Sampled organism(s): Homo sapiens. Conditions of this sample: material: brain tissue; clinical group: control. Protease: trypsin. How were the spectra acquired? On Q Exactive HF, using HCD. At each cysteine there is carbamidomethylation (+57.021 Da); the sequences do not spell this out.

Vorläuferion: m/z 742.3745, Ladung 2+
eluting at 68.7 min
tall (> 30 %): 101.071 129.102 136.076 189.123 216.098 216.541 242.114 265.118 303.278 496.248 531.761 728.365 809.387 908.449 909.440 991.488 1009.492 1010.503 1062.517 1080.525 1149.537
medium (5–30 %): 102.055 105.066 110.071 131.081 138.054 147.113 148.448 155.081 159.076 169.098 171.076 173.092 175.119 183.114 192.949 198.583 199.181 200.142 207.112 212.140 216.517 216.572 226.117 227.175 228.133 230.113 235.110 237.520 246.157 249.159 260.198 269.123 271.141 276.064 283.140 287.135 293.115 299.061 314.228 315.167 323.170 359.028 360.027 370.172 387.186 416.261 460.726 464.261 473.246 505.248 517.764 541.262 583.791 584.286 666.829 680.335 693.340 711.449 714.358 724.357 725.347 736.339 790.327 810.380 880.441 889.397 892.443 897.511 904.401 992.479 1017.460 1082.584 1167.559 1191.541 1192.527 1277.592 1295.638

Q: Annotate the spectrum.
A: 189.12 -> y2, 464.26 -> b5, 680.34 -> b7, 809.39 -> b8, 908.45 -> b9, 1009.49 -> b10, 505.25 -> b10++, 1080.53 -> b11, 1167.56 -> b12, 584.29 -> b12++, 1295.64 -> b13, 387.19 -> y4-NH3, 991.49 -> b10-H2O, 496.25 -> b10-H2O++, 1062.52 -> b11-H2O, 531.76 -> b11-H2O++, 1149.54 -> b12-H2O, 1277.59 -> b13-H2O, 269.12 -> ASQ-H2O internal, 287.14 -> ASQ internal, 315.17 -> SQV internal, 101.07 -> immonium Q, 102.06 -> immonium E, 110.07 -> immonium H

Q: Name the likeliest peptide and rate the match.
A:
* AALAHSEEVTASQVA, probability 99%

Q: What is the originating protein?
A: Plectin (PLEC, Q15149), residues 2744 to 2758.

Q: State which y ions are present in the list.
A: y2.